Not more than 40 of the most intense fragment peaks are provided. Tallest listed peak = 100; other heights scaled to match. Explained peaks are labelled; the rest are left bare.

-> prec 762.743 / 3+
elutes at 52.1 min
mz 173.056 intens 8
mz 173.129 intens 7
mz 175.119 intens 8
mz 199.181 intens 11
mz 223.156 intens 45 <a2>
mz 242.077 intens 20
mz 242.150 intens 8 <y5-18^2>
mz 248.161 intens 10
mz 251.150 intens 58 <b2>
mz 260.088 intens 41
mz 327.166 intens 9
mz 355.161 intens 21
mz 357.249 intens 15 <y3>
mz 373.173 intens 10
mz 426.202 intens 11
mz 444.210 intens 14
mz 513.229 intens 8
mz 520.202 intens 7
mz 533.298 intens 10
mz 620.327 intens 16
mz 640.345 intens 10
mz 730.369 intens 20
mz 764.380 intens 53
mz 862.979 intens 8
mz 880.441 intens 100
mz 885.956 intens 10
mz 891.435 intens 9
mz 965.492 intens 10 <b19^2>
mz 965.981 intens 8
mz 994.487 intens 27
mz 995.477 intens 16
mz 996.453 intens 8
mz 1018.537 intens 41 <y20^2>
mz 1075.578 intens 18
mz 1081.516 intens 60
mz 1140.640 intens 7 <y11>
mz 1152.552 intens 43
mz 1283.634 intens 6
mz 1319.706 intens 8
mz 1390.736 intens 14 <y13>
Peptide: HLSSSTVAISYSPDRALGSPLK - tentative
Likely interfering peptide: DGSLASNPYSGDLTK (2+, m/z 762.86): 173.056 b2, 248.161 y2, 260.088 b3, 373.173 b4, 444.210 b5, 620.327 y6, 880.441 y8, 994.487 y9, 1081.516 y10, 1152.552 y11

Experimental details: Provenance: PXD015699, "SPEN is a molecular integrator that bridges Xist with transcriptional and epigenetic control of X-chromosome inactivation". The specimen is from Mus musculus. Sample details: material: nuclear extract; extract: GFP-trap immunoprecipitate. Proteins were subjected to digestion with trypsin. These are HCD spectra acquired on Q Exactive HF-X.